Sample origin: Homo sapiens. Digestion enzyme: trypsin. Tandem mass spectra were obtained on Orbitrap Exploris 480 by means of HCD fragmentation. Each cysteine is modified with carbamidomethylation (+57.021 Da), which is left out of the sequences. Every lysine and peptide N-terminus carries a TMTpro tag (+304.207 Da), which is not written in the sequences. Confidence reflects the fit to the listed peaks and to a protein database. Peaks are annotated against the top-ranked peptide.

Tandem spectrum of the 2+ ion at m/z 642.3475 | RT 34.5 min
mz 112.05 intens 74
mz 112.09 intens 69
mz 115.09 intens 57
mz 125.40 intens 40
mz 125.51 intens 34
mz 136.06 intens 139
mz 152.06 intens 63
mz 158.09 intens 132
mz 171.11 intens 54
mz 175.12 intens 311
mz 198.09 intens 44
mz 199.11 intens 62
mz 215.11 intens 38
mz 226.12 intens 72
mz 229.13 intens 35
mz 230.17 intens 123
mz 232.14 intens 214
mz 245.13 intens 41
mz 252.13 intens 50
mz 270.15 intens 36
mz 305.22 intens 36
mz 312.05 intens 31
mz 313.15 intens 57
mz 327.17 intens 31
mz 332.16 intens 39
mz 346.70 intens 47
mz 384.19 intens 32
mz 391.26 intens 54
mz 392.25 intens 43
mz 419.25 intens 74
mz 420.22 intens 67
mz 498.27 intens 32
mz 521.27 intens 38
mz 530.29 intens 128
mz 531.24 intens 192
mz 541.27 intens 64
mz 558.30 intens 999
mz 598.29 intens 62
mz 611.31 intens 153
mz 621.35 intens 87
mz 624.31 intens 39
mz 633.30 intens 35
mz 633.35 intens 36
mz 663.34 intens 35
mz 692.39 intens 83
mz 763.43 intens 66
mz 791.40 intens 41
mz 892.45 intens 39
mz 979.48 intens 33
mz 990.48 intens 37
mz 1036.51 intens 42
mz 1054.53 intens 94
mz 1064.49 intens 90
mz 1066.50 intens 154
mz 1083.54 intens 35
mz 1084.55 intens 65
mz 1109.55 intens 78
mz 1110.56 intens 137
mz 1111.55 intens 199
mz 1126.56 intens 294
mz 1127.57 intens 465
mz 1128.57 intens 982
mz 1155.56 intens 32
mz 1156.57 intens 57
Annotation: 175.12 = y1 +R, 420.22 = y4 +ASS, 521.27 = y5 +T, 663.34 = y7 +AA, 791.40 = y8 +Q, 892.45 = y9 +T, 392.25 = b1 +S, 621.35 = b3 +TQ, 692.39 = b4 +A, 763.43 = b5 +A, 158.09 = y1-NH3, 245.13 = y2-NH3, 332.16 = y3-NH3, 252.13 = y5-H2O^2, 633.35 = p-H2O^2, 112.09 = immonium R-NH3, 305.22 = tag ion
Interpretation: STQAATASSR
Confidence: firm
Modified residues: only the fixed ones
Explained intensity: 17%
Bond coverage: 7 of 9
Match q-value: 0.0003
Protein: Glycine amidinotransferase, mitochondrial (GATM, P50440)
Protein positions: 38-47
Protein's organism: Homo sapiens
Neutral mass: 1282.680 Da
Order not shown by the fragments: A7-S9